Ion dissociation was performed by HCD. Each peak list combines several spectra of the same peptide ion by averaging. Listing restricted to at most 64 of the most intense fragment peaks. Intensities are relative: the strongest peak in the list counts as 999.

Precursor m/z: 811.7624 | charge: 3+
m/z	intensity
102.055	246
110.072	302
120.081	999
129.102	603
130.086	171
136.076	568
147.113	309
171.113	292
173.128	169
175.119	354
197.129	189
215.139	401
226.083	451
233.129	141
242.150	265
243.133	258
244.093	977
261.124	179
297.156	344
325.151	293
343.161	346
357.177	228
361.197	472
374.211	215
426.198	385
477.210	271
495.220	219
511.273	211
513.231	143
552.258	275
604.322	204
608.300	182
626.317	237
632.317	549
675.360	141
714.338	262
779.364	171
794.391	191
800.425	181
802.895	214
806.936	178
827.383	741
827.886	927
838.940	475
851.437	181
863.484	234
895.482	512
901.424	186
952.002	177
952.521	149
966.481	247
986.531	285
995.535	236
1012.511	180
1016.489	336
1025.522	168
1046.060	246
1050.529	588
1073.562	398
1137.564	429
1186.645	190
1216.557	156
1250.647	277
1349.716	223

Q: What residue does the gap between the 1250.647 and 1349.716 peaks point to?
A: Peak-to-peak difference 99.069; matches valine (V), residue mass 99.068.

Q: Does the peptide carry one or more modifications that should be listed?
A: Yes. Modification list: oxidation on M19 and oxidation on M22.

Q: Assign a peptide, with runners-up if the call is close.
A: ENVTSIIGNGVVLSPAALM[Oxidation]KEM[Oxidation]K
Chance of being right: 99%
Next best: none

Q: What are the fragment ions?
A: {"b2": 244.093, "y1-H2O": 129.102, "y9": 1050.529, "y17(2+)": 895.482, "y16(2+)": 838.940, "b2-H2O": 226.083, "y10": 1137.564, "y10-CH4SO": 1073.562, "b4-H2O": 426.198, "b3": 343.161, "y1": 147.113, "b3-H2O": 325.151, "y19-H2O(2+)": 986.531, "y11": 1250.647, "y20(2+)": 1046.060, "a1": 102.055, "b6-H2O": 626.317, "y19(2+)": 995.535, "y17-CH4SO(2+)": 863.484, "y12": 1349.716, "y11-CH4SO": 1186.645, "y16-CH4SO(2+)": 806.936, "y1-NH3": 130.086, "b5-H2O": 513.231, "y12(2+)": 675.360}

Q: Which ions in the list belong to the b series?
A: b2 and b3.

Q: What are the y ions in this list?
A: y1, y9, y10, y11, y12, y16, y17, y19 and y20.